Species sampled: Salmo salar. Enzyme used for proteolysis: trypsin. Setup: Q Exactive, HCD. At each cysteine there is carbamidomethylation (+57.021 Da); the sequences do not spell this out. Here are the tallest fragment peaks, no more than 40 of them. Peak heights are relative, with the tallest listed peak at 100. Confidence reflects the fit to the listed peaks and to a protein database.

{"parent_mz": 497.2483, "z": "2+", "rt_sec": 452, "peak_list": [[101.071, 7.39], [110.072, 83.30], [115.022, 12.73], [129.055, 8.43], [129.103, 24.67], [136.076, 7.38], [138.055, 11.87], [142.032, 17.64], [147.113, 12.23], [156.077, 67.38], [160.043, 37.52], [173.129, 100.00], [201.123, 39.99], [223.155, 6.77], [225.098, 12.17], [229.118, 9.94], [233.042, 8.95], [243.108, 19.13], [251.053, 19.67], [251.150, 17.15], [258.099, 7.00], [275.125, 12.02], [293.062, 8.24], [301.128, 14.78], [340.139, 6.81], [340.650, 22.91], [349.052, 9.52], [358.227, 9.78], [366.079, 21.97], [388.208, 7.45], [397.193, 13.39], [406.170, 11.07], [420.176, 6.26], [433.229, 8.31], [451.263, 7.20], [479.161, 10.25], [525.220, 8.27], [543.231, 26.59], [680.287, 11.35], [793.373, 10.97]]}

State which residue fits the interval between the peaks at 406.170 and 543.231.
Delta = 137.061; match: histidine (H) (residue mass 137.059).

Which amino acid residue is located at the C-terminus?
Residue: histidine (H).

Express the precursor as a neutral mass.
A neutral mass of 992.482 Da follows from (m/z − 1.00728) × 2.

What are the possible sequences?
1. TVLHHYSH, confident

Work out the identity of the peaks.
imm(H)	110.072
imm(Y)	136.076
y1	156.077
a2	173.129
b2	201.123
int. LH-CO	223.155
y2-H2O	225.098
y2	243.108
int. LH	251.150
int. HH	275.125
int. HY	301.128
y5²⁺	340.650
int. LHH	388.208
y6²⁺	397.193
y3	406.170
b4	451.263
y4-H2O	525.220
y4	543.231
y5	680.287
y6	793.373

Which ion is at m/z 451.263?
m/z 451.263 represents b4, namely the first 4 residues (TVLH), charge 1+.

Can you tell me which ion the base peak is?
Peak m/z 173.129 -> a2: the first 2 residues (TV), charge 1+, minus CO.